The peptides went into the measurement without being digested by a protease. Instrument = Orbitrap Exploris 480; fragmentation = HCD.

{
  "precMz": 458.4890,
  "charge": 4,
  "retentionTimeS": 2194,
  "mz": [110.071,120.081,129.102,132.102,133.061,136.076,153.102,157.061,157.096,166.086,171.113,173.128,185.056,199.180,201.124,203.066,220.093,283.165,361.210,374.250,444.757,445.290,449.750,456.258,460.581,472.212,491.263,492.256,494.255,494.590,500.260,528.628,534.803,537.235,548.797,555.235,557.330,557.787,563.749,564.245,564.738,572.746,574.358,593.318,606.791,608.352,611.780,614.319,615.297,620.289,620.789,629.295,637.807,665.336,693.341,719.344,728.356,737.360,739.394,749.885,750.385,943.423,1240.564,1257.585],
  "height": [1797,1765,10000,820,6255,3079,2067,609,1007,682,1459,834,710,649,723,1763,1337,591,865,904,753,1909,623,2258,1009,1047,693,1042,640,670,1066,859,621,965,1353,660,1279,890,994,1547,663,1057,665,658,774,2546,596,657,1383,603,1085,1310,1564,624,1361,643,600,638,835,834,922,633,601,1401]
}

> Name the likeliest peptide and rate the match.
1. GVNHEKYDNSLKIISN (prob. 99%)

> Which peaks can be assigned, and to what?
immonium H = 110.071 | a_2 = 129.102 | y_1 = 133.061 | immonium Y = 136.076 | b_2 = 157.096 | int(SL-CO) = 173.128 | int(SL) = 201.124 | y_2-NH3 = 203.066 | y_2 = 220.093 | y_8^2 = 444.757 | b_8^2 = 472.212 | b_13^3 = 500.260 | b_5 = 537.235 | y_5-NH3 = 557.330 | b_10-H2O^2 = 563.749 | b_10-NH3^2 = 564.245 | b_10^2 = 572.746 | y_5 = 574.358 | b_11-H2O^2 = 620.289 | b_11-NH3^2 = 620.789 | b_11^2 = 629.295 | b_6 = 665.336 | b_12^2 = 693.341 | b_13^2 = 749.885 | b_13^2 M+1 = 750.385 | b_8 = 943.423 | b_11-NH3 = 1240.564 | b_11 = 1257.585

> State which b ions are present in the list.
b2, b5, b6, b8, b10, b11, b12 and b13.

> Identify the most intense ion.
Identity of m/z 129.102: a_2 - the first 2 residues (GV), charge 1+, minus CO.